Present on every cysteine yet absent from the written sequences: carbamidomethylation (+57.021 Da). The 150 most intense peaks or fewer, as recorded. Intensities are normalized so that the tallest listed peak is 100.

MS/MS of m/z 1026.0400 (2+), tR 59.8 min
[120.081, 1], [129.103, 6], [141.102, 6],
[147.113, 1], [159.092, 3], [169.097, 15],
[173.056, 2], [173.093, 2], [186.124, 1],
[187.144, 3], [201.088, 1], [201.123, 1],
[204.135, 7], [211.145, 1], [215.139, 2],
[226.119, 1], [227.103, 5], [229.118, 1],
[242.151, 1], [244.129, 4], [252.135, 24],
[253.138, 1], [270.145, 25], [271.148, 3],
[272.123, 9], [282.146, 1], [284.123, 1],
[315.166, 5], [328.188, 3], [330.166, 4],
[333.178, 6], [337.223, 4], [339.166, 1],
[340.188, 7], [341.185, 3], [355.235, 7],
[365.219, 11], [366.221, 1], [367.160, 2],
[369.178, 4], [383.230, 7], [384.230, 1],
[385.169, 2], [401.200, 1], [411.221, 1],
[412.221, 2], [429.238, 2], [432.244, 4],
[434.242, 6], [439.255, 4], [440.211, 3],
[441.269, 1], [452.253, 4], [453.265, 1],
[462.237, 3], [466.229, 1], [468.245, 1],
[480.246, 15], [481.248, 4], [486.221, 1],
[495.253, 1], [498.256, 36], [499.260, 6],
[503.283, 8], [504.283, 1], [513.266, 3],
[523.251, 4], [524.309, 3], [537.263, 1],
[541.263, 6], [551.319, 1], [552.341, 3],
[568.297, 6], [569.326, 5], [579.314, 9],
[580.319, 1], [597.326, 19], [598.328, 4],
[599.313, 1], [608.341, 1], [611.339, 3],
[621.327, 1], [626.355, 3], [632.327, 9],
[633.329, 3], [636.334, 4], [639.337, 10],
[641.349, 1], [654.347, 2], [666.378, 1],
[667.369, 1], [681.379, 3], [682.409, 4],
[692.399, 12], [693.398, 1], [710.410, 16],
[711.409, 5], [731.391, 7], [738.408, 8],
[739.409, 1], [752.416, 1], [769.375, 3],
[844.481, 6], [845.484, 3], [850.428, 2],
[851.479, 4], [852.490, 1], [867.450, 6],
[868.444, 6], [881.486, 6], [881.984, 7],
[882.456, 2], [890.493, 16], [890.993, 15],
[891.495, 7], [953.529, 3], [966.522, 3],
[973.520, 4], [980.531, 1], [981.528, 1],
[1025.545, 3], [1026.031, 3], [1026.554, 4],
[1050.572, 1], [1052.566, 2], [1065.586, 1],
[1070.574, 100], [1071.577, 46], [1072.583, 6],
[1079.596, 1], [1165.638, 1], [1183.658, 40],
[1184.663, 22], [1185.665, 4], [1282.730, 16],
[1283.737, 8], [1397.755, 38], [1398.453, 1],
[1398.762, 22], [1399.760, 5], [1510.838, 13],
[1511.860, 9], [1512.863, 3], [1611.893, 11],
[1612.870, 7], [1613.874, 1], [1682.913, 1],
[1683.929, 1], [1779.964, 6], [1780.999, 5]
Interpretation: DGVPATIDVLPEIVEAVEGK
How sure: 90%
Other contenders: none
Chemical formula: C91H151N21O32; Calculated mass: 2050.0834 Da; Share of listed intensity explained: 76%; Bonds covered: 18 of 19; Protein match: 2-Hydroxyacid oxidase 1 (HAO1, Q9UJM8); Observed mass: 2050.065 Da
Peak labels: y1 +K (147.113) | y2 +G (204.135) | y3 +E (333.178) | y4 +V (432.244) | y5 +A (503.283) | y6 +E (632.327) | y7 +V (731.391) | y8 +I (844.481) | y9 +E (973.520) | y10 +P (1070.574) | y11 +L (1183.658) | y12 +V (1282.730) | y13 +D (1397.755) | y14 +I (1510.838) | y15 +T (1611.893) | y16 +A (1682.913) | y17 +P (1779.964) | y17^2 (890.493) | b2 +DG (173.056) | b3 +V (272.123) | b4 +P (369.178) | b5 +A (440.211) | b6 +T (541.263) | b7 +I (654.347) | b8 +D (769.375) | b10 +VL (981.528) | y1-H2O (129.103) | y2-H2O (186.124) | y3-H2O (315.166) | y10-H2O (1052.566) | y11-H2O (1165.638) | y17-H2O^2 (881.486) | b6-H2O (523.251) | b7-H2O (636.334) | b9-H2O (850.428) | a3 (244.129) | a4 (341.185) | a5 (412.221) | a6 (513.266) | a7 (626.355) | a10 (953.529) | PA-CO internal (141.102) | PA internal (169.097) | AT internal (173.093) | TI-CO internal (187.144) | EA internal (201.088) | ID-CO internal (201.123) | LP internal (211.145) | TI internal (215.139) | PE internal (227.103) | ID internal (229.118) | PAT-H2O internal (252.135) | PAT internal (270.145) | IDV internal (328.188) | TID internal (330.166) | LPE internal (340.188) | PATI internal (383.230) | TIDV internal (429.238) | VLPE internal (439.255) | IDVL internal (441.269) | PATID internal (498.256) | PEIVE internal (568.297) | PATIDV internal (597.326) | PEIVEA internal (639.337) | PAT-H2O internal isotope (253.138) | PAT internal isotope (271.148) | PATI internal isotope (384.230) | PATID internal isotope (499.260) | y5 isotope (504.283) | PATIDV internal isotope (598.328) | y6 isotope (633.329) | y8 isotope (845.484) | y17-H2O^2 isotope (881.984) | y17^2 isotope (890.993) | y17^2 2nd isotope (891.495) | y10 isotope (1071.577) | y10 2nd isotope (1072.583) | y11 isotope (1184.663) | y11 2nd isotope (1185.665) | y12 isotope (1283.737) | y13 isotope (1398.762) | y13 2nd isotope (1399.760) | y16 isotope (1683.929)

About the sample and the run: The analysed material came from Homo sapiens. Fragment ions were generated by HCD.